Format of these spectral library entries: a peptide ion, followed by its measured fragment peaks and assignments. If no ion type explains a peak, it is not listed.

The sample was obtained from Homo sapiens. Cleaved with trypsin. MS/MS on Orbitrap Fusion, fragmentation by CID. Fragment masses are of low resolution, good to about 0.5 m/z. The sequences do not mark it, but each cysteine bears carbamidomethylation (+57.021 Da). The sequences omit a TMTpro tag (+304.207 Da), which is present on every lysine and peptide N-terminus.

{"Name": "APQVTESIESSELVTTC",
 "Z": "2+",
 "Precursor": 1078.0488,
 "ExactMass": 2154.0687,
 "msms": {"1774.96": [9999, "b14"],"1775.99": [2569, "b14 M+1"],"1130.69": [2487, "b8"],"381.14": [2191, "y3"],"1025.48": [2149, "y9"],"1675.89": [1801, "b13"],"1259.72": [1776, "b9"],"1562.78": [1585, "b12"],"376.30": [1396, "b1"],"1346.85": [1245, "b10"],"1779.82": [1088, "y16"],"1876.01": [1077, "b15"],"1069.16": [991, "prec-H2O(2+)"],"1260.57": [988, "b9 M+1"],"809.40": [966, "y7"]}}
ID confidence: secure